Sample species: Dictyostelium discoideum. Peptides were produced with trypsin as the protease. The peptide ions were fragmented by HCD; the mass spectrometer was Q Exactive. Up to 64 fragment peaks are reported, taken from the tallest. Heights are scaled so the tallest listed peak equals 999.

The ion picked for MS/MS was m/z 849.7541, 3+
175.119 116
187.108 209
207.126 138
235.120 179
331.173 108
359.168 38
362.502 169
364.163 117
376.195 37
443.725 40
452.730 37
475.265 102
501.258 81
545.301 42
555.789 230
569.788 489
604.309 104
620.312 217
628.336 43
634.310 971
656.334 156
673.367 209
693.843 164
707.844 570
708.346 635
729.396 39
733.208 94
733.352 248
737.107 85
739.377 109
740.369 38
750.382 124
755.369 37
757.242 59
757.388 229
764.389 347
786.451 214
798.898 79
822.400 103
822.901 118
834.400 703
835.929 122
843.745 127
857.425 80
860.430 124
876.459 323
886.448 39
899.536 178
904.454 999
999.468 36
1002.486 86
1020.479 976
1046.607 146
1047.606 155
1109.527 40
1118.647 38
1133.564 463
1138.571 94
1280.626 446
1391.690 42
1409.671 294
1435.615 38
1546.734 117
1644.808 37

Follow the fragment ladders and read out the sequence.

The precursor's neutral mass is 2546.240 Da, given m/z 849.7541 and charge 3+.

y series, read from the C-terminus, starting from water plus a proton (19.018):
y1 175.119: +156.101 = R
y3 376.195: +201.076 = a gap that could be N + S
y4 475.265: +99.070 = V
y5 604.309: +129.044 = E
y6 733.352: +129.043 = E
y7 834.400: +101.048 = T
y8 1020.479: +186.079 = W
y9 1133.564: +113.085 = L/I
y10 1280.626: +147.062 = F
y11 1409.671: +129.045 = E
y12 1546.734: +137.063 = H
Subtracting the last y ion from MH+: 1000.51 = an unread stretch

b ladder, starting at 1.007 for a proton, read from the N-terminus:
b 331.173: +330.166 = an unread stretch
b 656.334: +325.161 = an unread stretch
b 757.388: +101.054 = T
b 904.454: +147.066 = F
b 1138.571: +234.117 = a gap that could be A + Y, or F + S, or H + P

Joining the ladders at b 904.454 and y 1546.734: 97.07 = P

That gives <330.166><325.161>TFPHEFLWTEEV<201.076>R; these steps do not settle the rest. L is written for L/I.

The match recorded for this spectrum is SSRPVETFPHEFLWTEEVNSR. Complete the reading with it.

330.166 = SSR (calculated 330.165)
325.161 = PVE (calculated 325.164)
201.076 = NS (calculated 201.075)
Calculated mass 2546.219 Da; observed 2546.240 Da.

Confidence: 0.99
Ion assignments:
175.119  y1+
376.195  y3+
475.265  y4+
604.309  y5+
733.352  y6+
834.400  y7+
1020.479  y8+
1133.564  y9+
1280.626  y10+
1409.671  y11+
1546.734  y12+
822.400  y13++
331.173  b3+
656.334  b6+
757.388  b7+
904.454  b8+
452.730  b8++
501.258  b9++
1138.571  b10+
569.788  b10++
634.310  b11++
707.844  b12++
764.389  b13++
857.425  b14++
359.168  y3-NH3+
739.377  b7-H2O+
740.369  b7-NH3+
886.448  b8-H2O+
443.725  b8-H2O++
729.396  a7+
876.459  a8+
843.745  parent-H2O+++
207.126  int PH-CO
235.120  int PH
364.163  int PHE
708.346  b12++ isotope
822.901  y13++ isotope